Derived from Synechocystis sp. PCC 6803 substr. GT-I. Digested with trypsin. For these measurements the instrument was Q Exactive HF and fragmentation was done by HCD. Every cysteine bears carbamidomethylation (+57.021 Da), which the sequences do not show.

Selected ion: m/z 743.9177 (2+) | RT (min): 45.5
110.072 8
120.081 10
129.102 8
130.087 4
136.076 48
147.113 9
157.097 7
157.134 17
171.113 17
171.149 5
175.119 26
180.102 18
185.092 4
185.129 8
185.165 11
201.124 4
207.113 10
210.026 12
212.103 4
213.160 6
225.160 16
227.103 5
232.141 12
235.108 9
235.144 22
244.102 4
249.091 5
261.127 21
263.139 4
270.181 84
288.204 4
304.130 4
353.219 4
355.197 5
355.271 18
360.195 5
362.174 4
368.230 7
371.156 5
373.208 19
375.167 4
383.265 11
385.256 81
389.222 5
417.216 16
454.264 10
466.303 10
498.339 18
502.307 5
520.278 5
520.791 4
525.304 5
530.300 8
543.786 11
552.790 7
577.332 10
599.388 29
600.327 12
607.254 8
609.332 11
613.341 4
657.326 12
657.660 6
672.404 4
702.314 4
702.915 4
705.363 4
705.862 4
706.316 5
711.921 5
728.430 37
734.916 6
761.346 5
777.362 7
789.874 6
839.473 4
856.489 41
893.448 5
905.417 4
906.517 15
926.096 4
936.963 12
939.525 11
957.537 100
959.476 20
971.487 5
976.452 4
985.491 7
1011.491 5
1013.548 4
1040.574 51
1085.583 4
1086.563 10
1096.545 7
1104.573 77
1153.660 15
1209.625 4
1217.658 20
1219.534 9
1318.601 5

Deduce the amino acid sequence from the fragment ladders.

Neutral precursor mass: 1485.821 Da, from m/z 743.9177 at charge 2+.

y ladder (C-terminus first), start = water + proton (19.018):
y1 175.119: +156.101 = R
y2 288.204: +113.085 = L/I
y3 385.256: +97.052 = P
y4 498.339: +113.083 = L/I
y5 599.388: +101.049 = T
y6 728.430: +129.042 = E
y7 856.489: +128.059 = Q
y8 957.537: +101.048 = T
y9 1104.573: +147.036 = M(+15.99)
y10 1217.658: +113.085 = L/I
Remainder from the last y ion to MH+: 269.17 = possibly L/I + R (order not shown)

b series, read from the N-terminus, beginning at a proton (1.007):
b2 171.113: +170.106 = possibly A + V, or G + L/I (order not shown)
b3 270.181: +99.068 = V
b4 383.265: +113.084 = L/I
b5 530.300: +147.035 = M(+15.99)

These steps get as far as {170.106}VLM(+15.99)TQETLPLR, leaving the gaps open. Mass does not tell L from I, so L stands for either.

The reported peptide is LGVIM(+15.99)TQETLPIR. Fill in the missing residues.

The gap of 170.106 is LG, calculated 170.106.
Whole peptide: calculated 1485.823 Da, measured 1485.821.

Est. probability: 99%
Fragment ions:
- y1 +R, 175.119
- y2 +I, 288.204
- y3 +P, 385.256
- y4 +L, 498.339
- y5 +T, 599.388
- y6 +E, 728.430
- y7 +Q, 856.489
- y8 +T, 957.537
- y9 +M(+15.99), 1104.573
- y9 2+, 552.790
- y10 +I, 1217.658
- y10 2+, 609.332
- b2 +LG, 171.113
- b3 +V, 270.181
- b4 +I, 383.265
- b5 +M(+15.99), 530.300
- y3-NH3, 368.230
- y8-H2O, 939.525
- y9-CH4SO, 1040.574
- y9-H2O, 1086.563
- y9-CH4SO 2+, 520.791
- y9-H2O 2+, 543.786
- y10-CH4SO, 1153.660
- y10-CH4SO 2+, 577.332
- y10-H2O 2+, 600.327
- b5-CH4SO, 466.303
- b6-H2O, 613.341
- b9-H2O, 971.487
- a4, 355.271
- a5, 502.307
- parent-CH4SO 2+, 711.921
- parent-H2O 2+, 734.916
- int(GV-CO), 129.102
- int(GV), 157.097
- int(VI-CO), 185.165
- int(VI), 213.160
- int(M(+15.99)T), 249.091
- int(IM(+15.99)), 261.127
- int(IM(+15.99)T), 362.174
- int(GVIM(+15.99)), 417.216
Looks chimeric with: VYPSGEVQYLHPADGVFPEK/3 at m/z 744.70, with y1 147.113, b2 263.139, b3 360.195, y3 373.208, y4 520.278, y10 1096.545, y11 1209.625